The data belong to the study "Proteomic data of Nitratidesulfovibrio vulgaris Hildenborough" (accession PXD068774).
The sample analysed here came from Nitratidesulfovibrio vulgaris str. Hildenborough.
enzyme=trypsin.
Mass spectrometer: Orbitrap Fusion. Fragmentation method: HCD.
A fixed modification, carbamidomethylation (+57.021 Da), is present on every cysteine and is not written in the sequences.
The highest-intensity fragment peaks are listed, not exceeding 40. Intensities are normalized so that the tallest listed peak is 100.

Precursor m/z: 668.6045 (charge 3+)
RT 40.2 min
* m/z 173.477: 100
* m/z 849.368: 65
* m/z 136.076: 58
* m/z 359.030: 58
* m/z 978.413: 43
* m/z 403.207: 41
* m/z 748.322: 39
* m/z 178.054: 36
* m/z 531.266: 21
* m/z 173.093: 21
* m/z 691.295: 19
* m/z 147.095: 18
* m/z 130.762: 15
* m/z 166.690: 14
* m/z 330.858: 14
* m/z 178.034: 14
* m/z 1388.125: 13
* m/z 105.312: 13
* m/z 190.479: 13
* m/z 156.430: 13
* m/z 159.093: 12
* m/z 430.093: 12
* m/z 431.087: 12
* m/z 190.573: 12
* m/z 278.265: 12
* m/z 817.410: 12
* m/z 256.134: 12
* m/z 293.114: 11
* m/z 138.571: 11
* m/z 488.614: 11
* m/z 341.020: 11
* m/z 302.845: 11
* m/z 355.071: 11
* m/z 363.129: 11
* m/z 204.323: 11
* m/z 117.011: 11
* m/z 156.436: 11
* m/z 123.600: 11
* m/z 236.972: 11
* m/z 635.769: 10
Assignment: AETSQCWYETGCQGGNR (prob. 90%)
Modifications: only the fixed ones | Molecular formula: C80H118N26O31S2 | Calculated monoisotopic mass: 2002.7898 Da | Explained intensity: 37% | Bonds covered: 6 of 16 | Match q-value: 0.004 | From protein: Adenylylsulphate reductase, beta subunit (aprB, Q72DT3) | Protein's organism: Nitratidesulfovibrio vulgaris | Residues the ladder does not order: A1-Y8, G14-R17
Annotated peaks:
* m/z 173.477: 100 "?"
* m/z 849.368: 65 "y8"
* m/z 136.076: 58 "Y immonium"
* m/z 359.030: 58 "?"
* m/z 978.413: 43 "y9"
* m/z 403.207: 41 "y4"
* m/z 748.322: 39 "y7"
* m/z 178.054: 36 "?"
* m/z 531.266: 21 "y5"
* m/z 173.093: 21 "a2"
* m/z 691.295: 19 "y6"
* m/z 147.095: 18 "?"
* m/z 130.762: 15 "?"
* m/z 166.690: 14 "?"
* m/z 330.858: 14 "?"
* m/z 178.034: 14 "?"
* m/z 1388.125: 13 "?"
* m/z 105.312: 13 "?"
* m/z 190.479: 13 "?"
* m/z 156.430: 13 "?"
* m/z 159.093: 12 "W immonium"
* m/z 430.093: 12 "?"
* m/z 431.087: 12 "?"
* m/z 190.573: 12 "?"
* m/z 278.265: 12 "?"
* m/z 817.410: 12 "?"
* m/z 256.134: 12 "?"
* m/z 293.114: 11 "?"
* m/z 138.571: 11 "?"
* m/z 488.614: 11 "?"
* m/z 341.020: 11 "?"
* m/z 302.845: 11 "?"
* m/z 355.071: 11 "?"
* m/z 363.129: 11 "?"
* m/z 204.323: 11 "?"
* m/z 117.011: 11 "?"
* m/z 156.436: 11 "?"
* m/z 123.600: 11 "?"
* m/z 236.972: 11 "?"
* m/z 635.769: 10 "?"